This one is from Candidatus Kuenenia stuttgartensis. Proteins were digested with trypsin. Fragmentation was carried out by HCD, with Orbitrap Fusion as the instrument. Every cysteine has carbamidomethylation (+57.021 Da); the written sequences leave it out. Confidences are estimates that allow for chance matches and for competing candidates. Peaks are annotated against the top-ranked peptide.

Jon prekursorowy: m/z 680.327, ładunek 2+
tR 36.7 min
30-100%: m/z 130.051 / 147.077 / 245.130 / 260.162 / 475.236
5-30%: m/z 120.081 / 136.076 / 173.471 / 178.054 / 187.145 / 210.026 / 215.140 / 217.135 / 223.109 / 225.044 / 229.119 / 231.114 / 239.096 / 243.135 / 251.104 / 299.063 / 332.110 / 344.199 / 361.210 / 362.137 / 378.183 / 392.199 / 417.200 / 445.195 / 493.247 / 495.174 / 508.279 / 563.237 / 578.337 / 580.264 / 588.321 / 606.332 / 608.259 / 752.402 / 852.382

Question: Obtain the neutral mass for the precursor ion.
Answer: 1358.639 Da, where the mass equals 2 times (m/z − 1.00728).

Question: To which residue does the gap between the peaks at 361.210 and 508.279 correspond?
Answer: gap=147.069; residue=phenylalanine (F); residue mass=147.068

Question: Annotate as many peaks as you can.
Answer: Imm-F 120.081, y1-NH3 130.051, Imm-Y 136.076, y1 147.077, internal TL-CO 187.145, internal TL 215.140, internal PF-CO 217.135, a2 223.109, internal DL 229.119, y2-NH3 243.135, internal PF 245.130, b2 251.104, y2 260.162, internal SED 332.110, y3 361.210, b3-H2O 362.137, internal PFF 392.199, internal SEDL 445.195, internal PFFT 493.247, b4 495.174, y4 508.279, a5 580.264, internal PFFTL 606.332, b5 608.259, y6 752.402, b7 852.382

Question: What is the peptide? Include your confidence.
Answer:
#1 YSEDLPFFTLQ | 99%

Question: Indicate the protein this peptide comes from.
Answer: Large ribosomal subunit protein uL10 (rplJ, Q1Q130, Kuenenia stuttgartiensis), residues 97 to 107.